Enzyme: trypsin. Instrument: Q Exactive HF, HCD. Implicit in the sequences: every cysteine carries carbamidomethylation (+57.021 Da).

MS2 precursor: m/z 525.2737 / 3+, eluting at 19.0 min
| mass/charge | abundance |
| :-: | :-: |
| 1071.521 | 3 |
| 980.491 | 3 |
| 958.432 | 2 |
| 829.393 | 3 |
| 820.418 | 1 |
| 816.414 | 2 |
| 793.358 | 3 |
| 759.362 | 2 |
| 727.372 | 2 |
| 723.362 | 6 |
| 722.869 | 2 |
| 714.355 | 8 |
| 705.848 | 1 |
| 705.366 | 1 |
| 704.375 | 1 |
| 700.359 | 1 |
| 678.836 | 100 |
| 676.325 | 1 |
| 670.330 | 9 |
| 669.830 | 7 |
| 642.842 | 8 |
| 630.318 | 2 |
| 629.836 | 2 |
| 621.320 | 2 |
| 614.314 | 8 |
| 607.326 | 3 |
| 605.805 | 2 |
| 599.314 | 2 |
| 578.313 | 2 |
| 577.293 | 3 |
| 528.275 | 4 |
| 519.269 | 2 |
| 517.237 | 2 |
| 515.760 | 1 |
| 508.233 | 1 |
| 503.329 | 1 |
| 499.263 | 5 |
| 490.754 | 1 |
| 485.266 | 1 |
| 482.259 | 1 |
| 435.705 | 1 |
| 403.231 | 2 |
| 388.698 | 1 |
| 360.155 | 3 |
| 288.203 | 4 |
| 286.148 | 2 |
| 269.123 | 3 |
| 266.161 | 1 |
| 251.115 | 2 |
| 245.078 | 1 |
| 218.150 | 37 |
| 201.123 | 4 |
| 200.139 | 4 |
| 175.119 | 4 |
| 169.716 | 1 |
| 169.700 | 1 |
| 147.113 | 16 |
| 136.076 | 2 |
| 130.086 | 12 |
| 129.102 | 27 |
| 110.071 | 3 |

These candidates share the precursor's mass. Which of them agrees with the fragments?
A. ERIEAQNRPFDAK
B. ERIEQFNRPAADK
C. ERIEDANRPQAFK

ERIEAQNRPFDAK, candidate A.

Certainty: 99%
What each peak is: 129.10 = y1-18 | 130.09 = y1-17 | 147.11 = y1 | 200.14 = y2-18 | 201.12 = y2-17 | 218.15 = y2 | 269.12 = b2-17 | 286.15 = b2 | 360.16 = internal-PFD | 482.26 = y12^3 | 499.26 = b8^2 | 519.27 = prec-18^3 | 528.28 = b4 | 577.29 = y5 | 599.31 = b5 | 621.32 = b10^2 | 669.83 = b11-18^2 | 670.33 = b11-18^2 iso1 | 678.84 = b11^2 | 705.85 = b12-17^2 | 714.36 = b12^2 | 727.37 = b6 | 980.49 = b8-17